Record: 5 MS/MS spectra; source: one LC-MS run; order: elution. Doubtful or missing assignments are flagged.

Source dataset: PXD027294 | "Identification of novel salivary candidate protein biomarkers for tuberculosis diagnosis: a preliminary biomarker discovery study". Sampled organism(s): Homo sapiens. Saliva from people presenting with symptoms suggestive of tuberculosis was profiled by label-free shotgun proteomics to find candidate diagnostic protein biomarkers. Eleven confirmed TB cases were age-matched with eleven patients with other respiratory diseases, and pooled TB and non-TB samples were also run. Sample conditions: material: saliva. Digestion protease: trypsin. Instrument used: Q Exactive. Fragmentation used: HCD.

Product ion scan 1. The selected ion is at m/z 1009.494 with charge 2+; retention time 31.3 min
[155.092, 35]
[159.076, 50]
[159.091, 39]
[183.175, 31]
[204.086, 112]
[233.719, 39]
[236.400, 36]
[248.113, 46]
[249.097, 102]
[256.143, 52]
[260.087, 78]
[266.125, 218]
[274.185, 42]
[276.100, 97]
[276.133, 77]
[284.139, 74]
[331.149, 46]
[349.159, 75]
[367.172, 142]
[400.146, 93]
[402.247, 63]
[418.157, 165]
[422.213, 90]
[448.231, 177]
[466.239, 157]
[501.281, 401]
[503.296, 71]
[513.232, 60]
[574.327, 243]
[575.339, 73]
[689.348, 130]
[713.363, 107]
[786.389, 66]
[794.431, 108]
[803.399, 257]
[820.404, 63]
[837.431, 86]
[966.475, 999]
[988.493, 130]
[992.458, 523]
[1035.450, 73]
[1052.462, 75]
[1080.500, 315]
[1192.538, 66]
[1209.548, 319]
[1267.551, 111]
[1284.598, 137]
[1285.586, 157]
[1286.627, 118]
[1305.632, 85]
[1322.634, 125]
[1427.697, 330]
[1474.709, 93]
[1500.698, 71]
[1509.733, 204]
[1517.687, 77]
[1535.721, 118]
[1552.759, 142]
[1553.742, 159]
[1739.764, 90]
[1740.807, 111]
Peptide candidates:
- HQTVPQNTGGK(carb)NPDPWAK, probability 35%
Explained peaks: 159.091 = imm(W) | 248.113 = b2-H2O | 249.097 = b2-NH3 | 266.125 = b2 | 349.159 = b3-H2O | 367.172 = b3 | 448.231 = b4-H2O | 466.239 = b4 | 501.281 = y4 | 713.363 = y6 | 1305.632 = b12 | 1500.698 = b14-NH3 | 1517.687 = b14 | 1535.721 = y14-NH3 | 1552.759 = y14

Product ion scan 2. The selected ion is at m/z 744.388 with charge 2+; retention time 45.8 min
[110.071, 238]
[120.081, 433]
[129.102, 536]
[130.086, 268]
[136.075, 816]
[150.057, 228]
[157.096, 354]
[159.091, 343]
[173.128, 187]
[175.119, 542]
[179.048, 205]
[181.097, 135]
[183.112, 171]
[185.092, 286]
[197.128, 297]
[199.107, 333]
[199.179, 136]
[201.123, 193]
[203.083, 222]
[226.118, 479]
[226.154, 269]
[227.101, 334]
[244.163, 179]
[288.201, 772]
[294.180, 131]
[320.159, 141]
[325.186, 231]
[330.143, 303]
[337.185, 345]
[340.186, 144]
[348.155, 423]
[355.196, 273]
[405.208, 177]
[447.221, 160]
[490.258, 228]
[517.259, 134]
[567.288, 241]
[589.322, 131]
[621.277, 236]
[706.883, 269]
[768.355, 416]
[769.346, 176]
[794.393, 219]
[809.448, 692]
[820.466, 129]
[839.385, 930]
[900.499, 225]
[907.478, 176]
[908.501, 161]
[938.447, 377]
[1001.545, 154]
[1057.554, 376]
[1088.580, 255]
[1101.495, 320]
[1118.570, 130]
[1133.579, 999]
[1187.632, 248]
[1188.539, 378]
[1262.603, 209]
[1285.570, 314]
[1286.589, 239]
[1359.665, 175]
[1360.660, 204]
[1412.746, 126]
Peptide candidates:
- KPEPELVYEDLR, probability 99%
Modifications: none
Bond coverage: 7 of 11
Source protein: Polymeric immunoglobulin receptor (PIGR, P01833)
Explained peaks: 136.075 = imm(Y) | 175.119 = y1 | 226.154 = b2 | 288.201 = y2 | 337.185 = b3-H2O | 340.186 = int PEL | 355.196 = b3 | 567.288 = y9^2 | 794.393 = y6 | 907.478 = y7 | 1133.579 = y9 | 1262.603 = y10 | 1359.665 = y11 | 1360.660 = y11 isotope

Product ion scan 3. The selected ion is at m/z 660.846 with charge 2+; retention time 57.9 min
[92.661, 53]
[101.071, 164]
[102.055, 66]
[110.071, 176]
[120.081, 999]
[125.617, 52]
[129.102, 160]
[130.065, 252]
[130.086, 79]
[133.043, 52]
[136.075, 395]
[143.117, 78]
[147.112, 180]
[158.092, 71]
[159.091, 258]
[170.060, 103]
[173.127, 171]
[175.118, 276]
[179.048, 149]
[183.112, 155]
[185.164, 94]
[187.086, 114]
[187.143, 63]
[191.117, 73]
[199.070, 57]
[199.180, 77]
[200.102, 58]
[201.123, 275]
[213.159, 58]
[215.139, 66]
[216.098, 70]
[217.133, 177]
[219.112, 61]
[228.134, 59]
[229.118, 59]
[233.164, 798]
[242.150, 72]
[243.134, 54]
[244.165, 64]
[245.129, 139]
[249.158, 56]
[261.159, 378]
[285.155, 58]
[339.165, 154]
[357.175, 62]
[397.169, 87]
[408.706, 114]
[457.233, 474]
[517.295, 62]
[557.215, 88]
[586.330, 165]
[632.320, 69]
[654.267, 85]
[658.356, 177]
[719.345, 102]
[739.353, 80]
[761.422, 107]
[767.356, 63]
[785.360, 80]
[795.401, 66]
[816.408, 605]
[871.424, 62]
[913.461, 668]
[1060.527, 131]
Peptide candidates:
- FIFPPSDEQLK, probability 99%
Modifications: none
Bond coverage: 6 of 10
Explained peaks: 101.071 = imm(Q) | 102.055 = imm(E) | 120.081 = imm(F) | 129.102 = y1-H2O | 130.086 = y1-NH3 | 147.112 = y1 | 217.133 = int FP-CO | 233.164 = a2 | 242.150 = int QL | 245.129 = int FP | 261.159 = b2 | 397.169 = int PPSD | 408.706 = y7^2 | 457.233 = y8^2 | 517.295 = y4 | 557.215 = int PSDEQ | 632.320 = y5 | 654.267 = int PPSDEQ | 816.408 = y7 | 913.461 = y8 | 1060.527 = y9

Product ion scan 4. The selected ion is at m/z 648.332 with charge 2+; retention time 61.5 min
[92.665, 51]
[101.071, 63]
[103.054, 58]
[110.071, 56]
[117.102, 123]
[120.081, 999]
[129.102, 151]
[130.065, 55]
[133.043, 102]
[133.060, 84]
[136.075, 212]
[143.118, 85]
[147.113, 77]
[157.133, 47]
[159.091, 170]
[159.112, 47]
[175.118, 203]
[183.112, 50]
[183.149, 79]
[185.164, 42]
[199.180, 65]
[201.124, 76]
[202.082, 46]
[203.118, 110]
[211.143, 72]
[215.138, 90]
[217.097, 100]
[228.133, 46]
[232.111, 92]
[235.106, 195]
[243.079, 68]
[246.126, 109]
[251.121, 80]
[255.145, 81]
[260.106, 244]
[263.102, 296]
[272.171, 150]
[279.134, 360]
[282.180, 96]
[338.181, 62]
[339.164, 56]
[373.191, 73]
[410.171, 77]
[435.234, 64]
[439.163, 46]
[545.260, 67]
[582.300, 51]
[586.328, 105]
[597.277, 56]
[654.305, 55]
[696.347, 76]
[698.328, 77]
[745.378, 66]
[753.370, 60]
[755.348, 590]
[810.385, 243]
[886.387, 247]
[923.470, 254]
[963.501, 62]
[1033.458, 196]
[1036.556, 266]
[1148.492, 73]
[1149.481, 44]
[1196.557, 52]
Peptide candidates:
- VC(cam)LLNNFYPR, probability 99%
Modifications: carbamidomethylation on C2
Bond coverage: 8 of 9
Explained peaks: 120.081 = imm(F) | 133.043 = imm(C(cam)) | 136.075 = imm(Y) | 175.118 = y1 | 232.111 = a2 | 255.145 = y2-NH3 | 260.106 = b2 | 272.171 = y2 | 373.191 = b3 | 435.234 = y3 | 582.300 = y4 | 696.347 = y5 | 810.385 = y6 | 923.470 = y7 | 1036.556 = y8

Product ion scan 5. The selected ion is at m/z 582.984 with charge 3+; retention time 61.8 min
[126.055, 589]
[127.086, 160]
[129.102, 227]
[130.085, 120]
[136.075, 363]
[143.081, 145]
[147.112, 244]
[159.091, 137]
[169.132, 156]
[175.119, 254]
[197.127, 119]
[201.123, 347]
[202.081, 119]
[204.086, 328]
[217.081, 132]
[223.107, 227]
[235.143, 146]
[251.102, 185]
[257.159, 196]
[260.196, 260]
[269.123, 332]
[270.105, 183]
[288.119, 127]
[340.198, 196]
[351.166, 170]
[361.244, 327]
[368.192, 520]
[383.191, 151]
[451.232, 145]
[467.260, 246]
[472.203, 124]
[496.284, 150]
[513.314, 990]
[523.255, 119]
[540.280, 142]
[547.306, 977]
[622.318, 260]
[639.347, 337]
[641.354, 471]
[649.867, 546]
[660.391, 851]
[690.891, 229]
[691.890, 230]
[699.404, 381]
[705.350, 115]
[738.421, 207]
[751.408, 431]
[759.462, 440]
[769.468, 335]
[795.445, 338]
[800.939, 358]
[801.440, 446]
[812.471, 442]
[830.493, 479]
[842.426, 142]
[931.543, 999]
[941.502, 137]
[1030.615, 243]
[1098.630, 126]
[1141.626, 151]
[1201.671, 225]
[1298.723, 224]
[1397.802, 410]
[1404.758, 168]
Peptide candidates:
- ADLDGVGVKALLETSEK at M+2, probability 40%
Explained peaks: 129.102 = y1-H2O | 130.085 = y1-NH3 | 147.112 = y1 | 472.203 = b5 | 641.354 = b13^2 | 691.890 = b14^2 | 801.440 = y7-H2O